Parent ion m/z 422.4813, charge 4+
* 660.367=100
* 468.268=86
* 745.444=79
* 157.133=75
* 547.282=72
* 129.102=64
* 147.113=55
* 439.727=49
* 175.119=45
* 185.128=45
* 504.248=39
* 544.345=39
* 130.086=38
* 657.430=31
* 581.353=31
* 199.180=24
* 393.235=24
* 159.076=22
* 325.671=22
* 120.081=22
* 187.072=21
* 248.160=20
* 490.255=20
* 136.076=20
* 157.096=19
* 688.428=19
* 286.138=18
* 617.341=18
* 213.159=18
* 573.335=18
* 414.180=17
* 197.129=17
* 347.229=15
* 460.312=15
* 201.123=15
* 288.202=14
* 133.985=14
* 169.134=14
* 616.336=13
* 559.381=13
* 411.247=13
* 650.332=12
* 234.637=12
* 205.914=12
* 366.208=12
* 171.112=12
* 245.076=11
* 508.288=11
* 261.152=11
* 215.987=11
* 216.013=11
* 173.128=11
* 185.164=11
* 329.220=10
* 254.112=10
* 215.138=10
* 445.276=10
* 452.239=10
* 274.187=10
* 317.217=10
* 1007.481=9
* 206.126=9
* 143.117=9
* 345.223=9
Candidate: RVHQEIDEVIGHVR - confident
Chemical formula: C72H119N25O22; Matched intensity: 25%; From protein: Cytochrome P450 2D26 (Cyp2d26, Q8CIM7); Taxon: Mus musculus; Measured neutral mass: 1685.896 Da
Peak assignments:
- 468.27: y_4
- 439.73: b_7(2+)
- 175.12: y_1
- 504.25: b_8(2+)
- 581.35: y_5
- 393.24: b_3
- 325.67: b_5(2+)
- 120.08: b_2-17(2+)
- 411.25: y_3
- 650.33: b_5
- 234.64: y_4(2+)
- 261.15: b_4(2+)
- 274.19: y_2
- 1007.48: b_8
- 206.13: y_3(2+)
Likely also present: DAIVQAVK (2+), giving y_1 147.11, b_2 187.07, y_3 317.22, y_4 445.28, y_5 544.35, y_6 657.43

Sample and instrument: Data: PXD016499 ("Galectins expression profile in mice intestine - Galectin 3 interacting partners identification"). The sample under study is from Mus musculus. Experimental condition: strain: C57BL/6; material: jejunum enterocytes. The protein sample was treated with trypsin for digestion. Fragmentation mode: HCD.